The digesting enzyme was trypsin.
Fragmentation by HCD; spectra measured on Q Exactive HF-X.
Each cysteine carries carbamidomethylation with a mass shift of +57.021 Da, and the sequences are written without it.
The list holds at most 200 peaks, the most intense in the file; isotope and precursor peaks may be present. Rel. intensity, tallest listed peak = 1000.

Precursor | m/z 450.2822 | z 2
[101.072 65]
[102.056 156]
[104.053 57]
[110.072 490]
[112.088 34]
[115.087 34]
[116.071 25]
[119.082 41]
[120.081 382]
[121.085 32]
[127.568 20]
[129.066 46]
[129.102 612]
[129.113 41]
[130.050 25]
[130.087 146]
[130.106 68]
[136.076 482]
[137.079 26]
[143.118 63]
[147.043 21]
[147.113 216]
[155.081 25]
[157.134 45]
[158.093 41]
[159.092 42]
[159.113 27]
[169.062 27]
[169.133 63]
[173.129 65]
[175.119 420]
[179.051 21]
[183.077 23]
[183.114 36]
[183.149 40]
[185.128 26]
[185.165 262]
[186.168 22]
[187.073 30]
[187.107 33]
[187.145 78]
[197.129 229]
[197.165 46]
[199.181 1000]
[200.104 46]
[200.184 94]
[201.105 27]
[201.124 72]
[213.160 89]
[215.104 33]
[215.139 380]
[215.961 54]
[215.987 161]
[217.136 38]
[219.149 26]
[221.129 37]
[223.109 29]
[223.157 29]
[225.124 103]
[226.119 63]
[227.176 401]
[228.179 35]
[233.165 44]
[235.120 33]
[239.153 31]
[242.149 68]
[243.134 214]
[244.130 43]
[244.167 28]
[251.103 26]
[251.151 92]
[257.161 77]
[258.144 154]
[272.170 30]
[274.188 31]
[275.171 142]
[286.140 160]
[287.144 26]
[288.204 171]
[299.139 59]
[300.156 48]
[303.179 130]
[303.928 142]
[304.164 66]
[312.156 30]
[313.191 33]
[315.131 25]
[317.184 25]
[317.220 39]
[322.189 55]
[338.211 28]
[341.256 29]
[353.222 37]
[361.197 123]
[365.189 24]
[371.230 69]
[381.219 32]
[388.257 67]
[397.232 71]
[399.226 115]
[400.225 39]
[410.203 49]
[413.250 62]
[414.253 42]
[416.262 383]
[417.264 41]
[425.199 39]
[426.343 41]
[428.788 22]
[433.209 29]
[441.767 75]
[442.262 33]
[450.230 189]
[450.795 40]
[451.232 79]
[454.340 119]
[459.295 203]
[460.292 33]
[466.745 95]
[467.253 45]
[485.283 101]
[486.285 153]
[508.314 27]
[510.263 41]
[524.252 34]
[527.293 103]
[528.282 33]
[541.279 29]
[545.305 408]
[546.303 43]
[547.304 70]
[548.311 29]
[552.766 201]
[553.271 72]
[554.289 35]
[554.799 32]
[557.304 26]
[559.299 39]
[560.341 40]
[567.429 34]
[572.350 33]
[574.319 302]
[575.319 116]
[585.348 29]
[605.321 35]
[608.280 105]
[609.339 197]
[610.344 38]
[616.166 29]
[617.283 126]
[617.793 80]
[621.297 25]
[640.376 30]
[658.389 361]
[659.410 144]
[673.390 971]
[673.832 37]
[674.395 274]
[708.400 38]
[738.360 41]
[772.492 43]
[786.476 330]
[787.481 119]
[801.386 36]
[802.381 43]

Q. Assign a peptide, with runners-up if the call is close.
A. ILVDALQK (0.99)

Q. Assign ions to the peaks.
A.
101.072,immonium Q
129.102,y1-H2O
130.087,y1-NH3
147.113,y1
199.181,a2
200.184,a2 iso1
227.176,b2
228.179,b2 iso1
257.161,y2-H2O
258.144,y2-NH3
275.171,y2
286.140,internal VDA
287.144,internal VDA iso1
300.156,internal DAL
371.230,y3-NH3
388.257,y3
399.226,internal LVDA
441.767,p-NH3^2
442.262,y4-NH3
459.295,y4
574.319,y5
575.319,y5 iso1
673.390,y6
674.395,y6 iso1
786.476,y7
787.481,y7 iso1

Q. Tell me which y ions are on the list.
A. y1, y2, y3, y4, y5, y6 and y7.

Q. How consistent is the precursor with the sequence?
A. Referenced to the computed m/z of 450.2817, the error is +1.2 ppm.